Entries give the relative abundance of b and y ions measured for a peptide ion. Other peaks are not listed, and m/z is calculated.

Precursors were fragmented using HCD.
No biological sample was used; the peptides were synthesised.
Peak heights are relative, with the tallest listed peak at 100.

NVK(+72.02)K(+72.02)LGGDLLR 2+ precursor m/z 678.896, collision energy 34
175.119 20 y1
214.119 12 b2
288.203 5 y2
401.287 24 y3
414.235 45 b3
516.314 3 y4
572.340 13 y9++
573.336 10 y5
614.351 6 b4
630.357 85 y6
727.435 2 b5
743.441 100 y7
943.557 96 y8
956.505 3 b8
1143.673 80 y9

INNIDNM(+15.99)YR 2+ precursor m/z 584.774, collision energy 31
175.119 77 y1
228.134 100 b2
300.134 2 y4++
338.182 31 y2
342.177 45 b3
414.189 11 y6++
485.218 23 y3
570.288 4 b5
599.261 23 y4
714.288 69 y5
827.372 47 y6
831.367 12 b7
941.415 51 y7
1055.458 13 y8

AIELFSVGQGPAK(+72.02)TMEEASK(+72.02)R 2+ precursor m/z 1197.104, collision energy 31
175.119 72 y1
185.128 61 b2
314.171 89 b3
375.235 21 y2
427.255 64 b4
462.267 50 y3
533.304 29 y4
574.324 9 b5
661.356 25 b6
662.347 56 y5
696.345 18 y11++
724.856 6 y12++
760.424 5 b7
791.389 21 y6
817.396 30 y14++
866.930 4 y15++
910.446 25 y16++
922.430 33 y7
945.504 6 b9
1002.525 14 b10
1009.991 5 b19++
1023.478 76 y8
1161.586 1 y20++
1223.594 23 y9
1294.631 4 y10
1370.731 4 b13
1391.683 61 y11
1448.705 100 y12
1576.764 23 y13
1633.785 83 y14
1732.853 23 y15
1819.885 28 y16

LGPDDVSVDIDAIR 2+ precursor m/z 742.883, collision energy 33
171.113 2 b2
175.119 8 y1
268.166 1 b3
288.203 2 y2
359.240 18 y3
383.193 4 b4
474.267 7 y4
498.219 5 b5
587.351 20 y5
597.288 1 b6
657.830 9 y12++
686.341 2 y13++
702.378 27 y6
801.446 22 y7
888.479 100 y8
987.547 26 y9
1102.574 22 y10
1217.601 19 y11
1314.654 5 y12
1371.675 6 y13

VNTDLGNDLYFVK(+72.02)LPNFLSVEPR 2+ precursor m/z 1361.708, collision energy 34
175.119 24 y1
214.119 11 b2
272.172 33 y2
1058.563 100 y9
1171.647 13 y10
1371.763 17 y11
1470.832 15 y12
1617.900 13 y13

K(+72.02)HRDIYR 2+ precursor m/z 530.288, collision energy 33
175.119 33 y1
338.182 100 y2
451.266 20 y3
566.293 1 y4
609.310 4 b4
859.453 4 y6

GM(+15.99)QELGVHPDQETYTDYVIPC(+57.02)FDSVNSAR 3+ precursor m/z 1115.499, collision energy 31
175.119 64 y1
205.064 17 b2
246.156 3 y2
333.123 12 b3
333.188 27 y3
447.231 18 y4
462.165 33 b4
546.299 23 y5
575.249 11 b5
604.772 7 b11++
632.271 3 b6
633.331 76 y6
669.293 4 b12++
731.339 36 b7
748.358 60 y7
801.349 21 b14++
851.872 18 b15++
868.398 15 b8
895.427 61 y8
909.386 56 b16++
953.936 6 y16++
965.451 100 b9
990.918 18 b17++
1040.452 76 b18++
1055.458 4 y9
1080.478 14 b10
1096.994 3 b19++
1145.520 21 b20++
1208.536 5 b11
1265.594 4 y11
1299.070 17 b22++
1337.579 12 b12
1357.114 7 y23++
1438.627 2 b13
1644.235 3 y28++
1743.801 4 y15

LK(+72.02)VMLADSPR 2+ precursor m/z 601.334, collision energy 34
175.119 94 y1
272.172 8 y2
273.138 5 y5++
314.207 59 b2
359.204 32 y3
413.276 23 b3
474.231 8 y4
545.268 22 y5
658.352 23 y6
789.392 51 y7
888.461 100 y8
1088.577 8 y9

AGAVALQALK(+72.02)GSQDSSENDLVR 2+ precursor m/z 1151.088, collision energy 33
175.119 60 y1
200.103 36 b3
299.171 94 b4
370.208 100 b5
483.293 34 b6
611.351 20 b7
682.388 97 b8
795.472 48 b9
810.397 28 y14++

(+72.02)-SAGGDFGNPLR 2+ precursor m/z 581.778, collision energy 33
175.119 30 y1
231.098 2 b2
288.119 10 b3
288.203 8 y2
345.140 4 b4
352.198 3 y6++
385.256 74 y3
460.167 4 b5
499.299 19 y4
556.320 100 y5
703.389 90 y6
818.416 38 y7
875.437 64 y8
932.458 64 y9

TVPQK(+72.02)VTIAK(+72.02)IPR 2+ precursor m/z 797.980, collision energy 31
175.119 24 y1
201.123 19 b2
272.172 33 y2
298.176 4 b3
385.250 17 y6++
385.256 17 y3
426.235 61 b4
585.366 12 y9++
585.372 12 y4
626.351 5 b5
649.396 7 y10++
656.409 29 y5
697.922 100 y11++
725.419 1 b6
769.493 15 y6
870.541 60 y7
969.609 33 y8
1010.588 5 b9
1169.725 38 y9
1297.784 3 y10
1394.837 7 y11

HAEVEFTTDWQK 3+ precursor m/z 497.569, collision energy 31
138.089 1 y2++
147.113 23 y1
209.103 47 b2
219.111 2 b4++
275.171 15 y2
283.632 4 b5++
338.146 46 b3
389.690 1 y6++
407.690 6 b7++
437.214 75 b4
461.251 21 y3
566.257 100 b5
576.278 34 y4
577.280 12 y9++
677.320 59 y11++
677.325 59 y5
713.325 28 b6
778.373 43 y6
814.373 1 b7
915.421 1 b8
925.441 12 y7
1030.448 1 b9

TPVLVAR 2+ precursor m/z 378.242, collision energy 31
175.119 100 y1
199.108 33 b2
246.156 10 y2
279.192 1 y5++
298.176 17 b3
327.719 79 y6++
345.224 35 y3
411.260 1 b4
458.309 80 y4
510.329 1 b5
557.377 78 y5
654.430 14 y6

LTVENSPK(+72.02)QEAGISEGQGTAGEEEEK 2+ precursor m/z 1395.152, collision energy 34
147.113 18 y1
215.139 26 b2
276.155 19 y2
405.198 16 y3
534.241 44 y4
644.325 28 b6
663.283 17 y5
720.305 86 y6
791.342 52 y7
892.389 30 y8
949.411 100 y9
1073.493 11 y20++
1134.491 91 y11
1263.534 33 y12
1350.566 91 y13
1463.650 12 y14
1520.671 59 y15
1591.708 30 y16
1720.751 16 y17